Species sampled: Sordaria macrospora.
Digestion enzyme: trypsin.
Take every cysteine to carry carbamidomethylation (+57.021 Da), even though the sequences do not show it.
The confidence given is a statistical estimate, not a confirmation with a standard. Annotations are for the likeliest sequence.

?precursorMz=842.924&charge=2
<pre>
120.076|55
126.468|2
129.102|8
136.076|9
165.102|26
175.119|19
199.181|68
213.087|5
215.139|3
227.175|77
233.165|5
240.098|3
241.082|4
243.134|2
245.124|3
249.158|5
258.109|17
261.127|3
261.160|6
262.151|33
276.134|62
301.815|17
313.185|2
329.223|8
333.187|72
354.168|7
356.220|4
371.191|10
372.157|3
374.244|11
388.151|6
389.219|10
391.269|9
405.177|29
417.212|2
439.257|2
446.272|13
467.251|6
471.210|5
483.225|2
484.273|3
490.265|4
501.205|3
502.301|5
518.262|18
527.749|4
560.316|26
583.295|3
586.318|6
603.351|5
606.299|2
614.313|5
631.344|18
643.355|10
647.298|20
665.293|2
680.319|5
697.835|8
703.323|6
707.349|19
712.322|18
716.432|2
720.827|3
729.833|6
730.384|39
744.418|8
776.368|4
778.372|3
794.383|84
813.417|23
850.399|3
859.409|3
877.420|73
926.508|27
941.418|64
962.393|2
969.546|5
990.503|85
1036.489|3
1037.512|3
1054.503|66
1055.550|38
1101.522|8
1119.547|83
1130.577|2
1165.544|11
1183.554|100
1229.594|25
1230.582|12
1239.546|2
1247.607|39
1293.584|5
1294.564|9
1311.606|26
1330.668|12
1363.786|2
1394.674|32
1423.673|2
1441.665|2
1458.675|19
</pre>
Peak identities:
  175.119 y(1)
  199.181 a(2)
  215.139 int(EL-CO)
  227.175 b(2)
  233.165 int(LF-CO)
  240.098 int(QE-H2O)
  243.134 int(EL)
  245.124 y(2)-NH3
  258.109 int(QE)
  261.127 int(LM[Oxidation])
  261.160 int(LF)
  262.151 y(2)
  276.134 int(FQ)
  333.187 y(3)
  371.191 int(QEL)
  374.244 b(3)
  389.219 int(LFQ)
  405.177 int(FQE)
  446.272 y(4)
  471.210 y(8)^2
  502.301 b(4)
  518.262 int(LFQE)
  527.749 y(9)^2
  560.316 y(5)
  603.351 a(5)
  614.313 b(5)-NH3
  631.344 b(5)
  643.355 y(6)-CH4SO
  647.298 y(11)-H2O^2
  697.835 y(12)-CH4SO^2
  707.349 y(6)
  716.432 a(6)
  720.827 y(12)-H2O^2
  729.833 y(12)^2
  730.384 y(7)-CH4SO
  744.418 b(6)
  776.368 y(7)-H2O
  794.383 y(7)
  877.420 y(8)-CH4SO
  941.418 y(8)
  990.503 y(9)-CH4SO
  1036.489 y(9)-H2O
  1054.503 y(9)
  1119.547 y(10)-CH4SO
  1165.544 y(10)-H2O
  1183.554 y(10)
  1247.607 y(11)-CH4SO
  1293.584 y(11)-H2O
  1294.564 y(11)-NH3
  1311.606 y(11)
  1394.674 y(12)-CH4SO
  1441.665 y(12)-NH3
  1458.675 y(12)
Best candidate: LLFQELM[Oxidation]SM[Oxidation]NIASR
Conf.: very high
Mods: oxidation on M7 and oxidation on M9; Chemical formula: C72H121N19O23S2; Backbone bonds with an ion: 12 of 13; Protein match: DNA-directed RNA polymerase subunit beta (SMACR_08679, A0A8S8ZMF5); Position in protein: 1250-1263; Organism: Sordaria macrospora; Neutral mass: 1683.833 Da